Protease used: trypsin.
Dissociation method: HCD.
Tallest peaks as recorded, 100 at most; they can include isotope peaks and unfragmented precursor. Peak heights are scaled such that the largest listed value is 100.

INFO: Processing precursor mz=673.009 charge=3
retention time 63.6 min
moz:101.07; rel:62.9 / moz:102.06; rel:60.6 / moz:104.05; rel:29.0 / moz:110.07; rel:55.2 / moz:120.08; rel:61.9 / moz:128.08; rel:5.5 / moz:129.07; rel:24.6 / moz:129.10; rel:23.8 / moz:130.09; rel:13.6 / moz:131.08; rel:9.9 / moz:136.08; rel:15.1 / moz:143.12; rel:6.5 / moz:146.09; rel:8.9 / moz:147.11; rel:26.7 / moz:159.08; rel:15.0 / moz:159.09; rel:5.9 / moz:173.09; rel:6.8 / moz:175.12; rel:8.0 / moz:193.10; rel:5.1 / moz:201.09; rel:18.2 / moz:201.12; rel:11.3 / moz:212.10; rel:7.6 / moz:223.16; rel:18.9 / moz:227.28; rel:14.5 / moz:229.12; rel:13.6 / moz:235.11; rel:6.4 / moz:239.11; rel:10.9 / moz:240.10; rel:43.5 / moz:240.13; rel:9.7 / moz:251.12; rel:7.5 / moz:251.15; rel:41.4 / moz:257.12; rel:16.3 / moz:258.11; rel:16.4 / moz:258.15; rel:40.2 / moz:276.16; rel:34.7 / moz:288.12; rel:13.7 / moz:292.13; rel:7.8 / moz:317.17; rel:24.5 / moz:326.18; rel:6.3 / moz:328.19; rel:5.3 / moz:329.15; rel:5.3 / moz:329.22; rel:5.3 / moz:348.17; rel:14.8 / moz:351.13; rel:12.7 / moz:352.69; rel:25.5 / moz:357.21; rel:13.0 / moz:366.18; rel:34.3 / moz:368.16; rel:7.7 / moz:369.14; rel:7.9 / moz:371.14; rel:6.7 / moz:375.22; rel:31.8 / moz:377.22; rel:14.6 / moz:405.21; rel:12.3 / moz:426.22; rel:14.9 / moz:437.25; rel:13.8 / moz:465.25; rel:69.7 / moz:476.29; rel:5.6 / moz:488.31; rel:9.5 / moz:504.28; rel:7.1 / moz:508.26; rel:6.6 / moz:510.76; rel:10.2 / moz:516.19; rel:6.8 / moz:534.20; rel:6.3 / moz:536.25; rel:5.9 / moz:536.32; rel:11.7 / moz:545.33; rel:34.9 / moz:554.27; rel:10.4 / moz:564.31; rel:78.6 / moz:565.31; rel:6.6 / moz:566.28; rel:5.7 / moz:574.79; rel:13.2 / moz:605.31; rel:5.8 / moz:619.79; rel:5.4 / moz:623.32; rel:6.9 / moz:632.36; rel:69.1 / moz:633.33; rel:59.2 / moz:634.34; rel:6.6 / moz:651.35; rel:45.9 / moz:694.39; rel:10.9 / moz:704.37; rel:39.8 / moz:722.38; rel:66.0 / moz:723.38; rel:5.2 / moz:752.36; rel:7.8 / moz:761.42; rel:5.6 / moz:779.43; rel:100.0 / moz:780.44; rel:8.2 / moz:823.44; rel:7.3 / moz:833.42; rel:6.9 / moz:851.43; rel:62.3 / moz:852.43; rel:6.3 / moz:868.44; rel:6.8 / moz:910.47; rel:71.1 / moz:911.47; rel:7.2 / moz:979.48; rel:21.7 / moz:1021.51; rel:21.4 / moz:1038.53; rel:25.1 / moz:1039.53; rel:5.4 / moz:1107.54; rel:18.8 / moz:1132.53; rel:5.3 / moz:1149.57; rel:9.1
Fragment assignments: 147.11 [y1 +K], 276.16 [y2 +E], 375.22 [y3 +V], 488.31 [y4 +L], 545.33 [y5 +G], 632.36 [y6 +S], 779.43 [y7 +F], 910.47 [y8 +M], 1038.53 [y9 +Q], 251.15 [b2 +HL], 366.18 [b3 +D], 465.25 [b4 +V], 564.31 [b5 +V], 651.35 [b6 +S], 326.18 [b6 2+], 722.38 [b7 +A], 851.43 [b8 +E], 426.22 [b8 2+], 979.48 [b9 +Q], 1107.54 [b10 +Q], 554.27 [b10 2+], 619.79 [b11 2+ +M], 129.10 [y1-H2O], 130.09 [y1-NH3], 258.15 [y2-H2O], 357.21 [y3-H2O], 761.42 [y7-H2O], 1021.51 [y9-NH3], 510.76 [y9-H2O 2+], 1149.57 [y10-NH3], 574.79 [y10-H2O 2+], 348.17 [b3-H2O], 633.33 [b6-H2O], 317.17 [b6-H2O 2+], 704.37 [b7-H2O], 352.69 [b7-H2O 2+], 833.42 [b8-H2O], 223.16 [a2], 437.25 [a4], 536.32 [a5], 694.39 [a7], 823.44 [a8], 131.08 [int. SA-CO], 159.08 [int. SA], 173.09 [int. AE-CO], 201.09 [int. AE], 201.12 [int. LD-CO], 229.12 [int. LD], 235.11 [int. FS], 240.10 [int. EQ-H2O], 257.12 [int. QQ], 258.11 [int. EQ], 288.12 [int. SAE], 292.13 [int. FSG], 328.19 [int. LDV], 329.15 [int. AEQ], 405.21 [int. FSGL], 101.07 [Q immonium], 102.06 [E immonium], 104.05 [M immonium], 110.07 [H immonium], 120.08 [F immonium], 565.31 [b5 13C], 634.34 [b6-H2O 13C], 723.38 [b7 13C], 780.44 [y7 13C], 852.43 [b8 13C], 911.47 [y8 13C], 1039.53 [y9 13C]
Putative peptide: HLDVVSAEQQMFSGLVEK
P(correct): 0.99
Other possibilities: nothing close
PTMs: none | Monoisotopic mass: 2015.9986 Da | Cleavages seen: 16 of 17 | Specificity: one end was not made by the enzyme